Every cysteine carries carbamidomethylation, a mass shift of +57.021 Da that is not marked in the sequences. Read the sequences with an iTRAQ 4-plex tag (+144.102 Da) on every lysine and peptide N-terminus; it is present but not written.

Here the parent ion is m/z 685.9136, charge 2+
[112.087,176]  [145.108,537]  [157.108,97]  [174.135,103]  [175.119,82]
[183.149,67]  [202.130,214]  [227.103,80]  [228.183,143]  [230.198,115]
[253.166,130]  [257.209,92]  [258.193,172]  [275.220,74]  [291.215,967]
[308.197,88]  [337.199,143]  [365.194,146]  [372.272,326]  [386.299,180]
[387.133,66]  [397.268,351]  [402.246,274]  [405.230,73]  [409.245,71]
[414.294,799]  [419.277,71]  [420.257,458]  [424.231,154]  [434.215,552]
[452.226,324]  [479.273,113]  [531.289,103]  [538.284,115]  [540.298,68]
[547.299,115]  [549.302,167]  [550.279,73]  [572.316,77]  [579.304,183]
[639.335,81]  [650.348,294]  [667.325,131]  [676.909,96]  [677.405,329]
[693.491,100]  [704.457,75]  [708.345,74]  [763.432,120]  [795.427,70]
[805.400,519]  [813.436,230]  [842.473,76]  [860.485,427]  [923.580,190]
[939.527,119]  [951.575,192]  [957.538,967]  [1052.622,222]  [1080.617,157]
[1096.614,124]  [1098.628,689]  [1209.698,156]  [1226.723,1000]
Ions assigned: y1 = 291.215 | y7 = 957.538 | b2 = 414.294 | whole tag = 145.108 | y2 = 420.257 | y6 = 860.485 | b2-NH3 = 397.268 | precursor-NH3++ = 677.405 | y4 = 650.348 | y2-H2O = 402.246 | a8 = 1052.622 | b7 = 951.575 | a7 = 923.580 | a2 = 386.299 | imm. R-NH3 = 112.087 | b1 = 258.193 | y3 = 549.302 | b8 = 1080.617 | y8-NH3 = 1096.614 | y5 = 763.432 | y7-H2O = 939.527 | int(PPLTE) = 538.284 | a1 = 230.198 | y7++ = 479.273 | y3-H2O = 531.289 | precursor-H2O++ = 676.909 | int(PPL) = 308.197 | y6-H2O = 842.473 | b5-NH3 = 704.457 | int(PPLT) = 409.245
Peptide: IRPPLTEEK 99%
Formula: C56[13C]6H107N15[15N]2O17 | Monoisotopic mass: 1369.8173 Da | Share of listed intensity explained: 55% | Bonds covered: 8 of 8 | Observed mass: 1369.813 Da

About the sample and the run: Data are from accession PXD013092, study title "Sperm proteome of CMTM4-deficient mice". organism=Mus musculus. Recorded for this sample: material: sperm; itraq mix: Cmtm4 knockout and wild type. For digestion, trypsin was used. The instrument in this experiment was Q Exactive.